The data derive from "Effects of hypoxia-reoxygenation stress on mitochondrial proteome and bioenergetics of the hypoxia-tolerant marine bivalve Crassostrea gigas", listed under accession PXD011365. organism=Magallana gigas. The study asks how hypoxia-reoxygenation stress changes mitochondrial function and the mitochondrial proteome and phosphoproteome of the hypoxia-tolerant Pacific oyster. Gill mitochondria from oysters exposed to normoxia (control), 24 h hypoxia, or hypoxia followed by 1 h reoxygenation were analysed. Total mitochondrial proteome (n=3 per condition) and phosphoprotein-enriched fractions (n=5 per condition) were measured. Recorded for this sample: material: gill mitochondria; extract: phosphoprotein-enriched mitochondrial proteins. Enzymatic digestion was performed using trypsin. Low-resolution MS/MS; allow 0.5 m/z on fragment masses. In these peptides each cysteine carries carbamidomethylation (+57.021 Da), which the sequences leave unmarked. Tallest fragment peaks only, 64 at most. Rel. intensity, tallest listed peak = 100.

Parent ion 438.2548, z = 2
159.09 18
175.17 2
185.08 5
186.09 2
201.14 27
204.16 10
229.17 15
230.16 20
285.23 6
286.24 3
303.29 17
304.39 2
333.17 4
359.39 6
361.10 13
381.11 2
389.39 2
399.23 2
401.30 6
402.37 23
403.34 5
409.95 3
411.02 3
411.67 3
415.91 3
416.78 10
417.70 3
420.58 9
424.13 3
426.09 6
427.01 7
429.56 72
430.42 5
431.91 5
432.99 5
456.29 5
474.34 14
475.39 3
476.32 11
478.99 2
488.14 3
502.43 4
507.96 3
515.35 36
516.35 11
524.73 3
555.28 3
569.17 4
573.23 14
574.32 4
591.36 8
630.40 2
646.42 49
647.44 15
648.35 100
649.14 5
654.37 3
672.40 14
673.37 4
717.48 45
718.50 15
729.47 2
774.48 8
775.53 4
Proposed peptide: TGAMLVVGK
Match probability: 99%
Molecular formula: C38H70N10O11S
Precursor error: +0.5 ppm
Intensity explained: 60%
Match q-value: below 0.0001
Taxon: Magallana gigas
Residues whose order the peaks leave open: none
Peak identities: 159.09 [b2], 204.16 [y2], 230.16 [b3], 285.23 [y3-H2O], 303.29 [y3], 333.17 [a4], 361.10 [b4], 402.37 [y4], 403.34 [y4 13C], 429.56 [precursor-H2O(2+)], 456.29 [b5-H2O], 474.34 [b5], 475.39 [b5 13C], 515.35 [y5], 516.35 [y5 13C], 555.28 [b6-H2O], 573.23 [b6], 574.32 [b6 13C], 646.42 [y6], 647.44 [y6 13C], 654.37 [b7-H2O], 672.40 [b7], 673.37 [b7 13C], 717.48 [y7], 718.50 [y7 13C], 729.47 [b8], 774.48 [y8], 775.53 [y8 13C]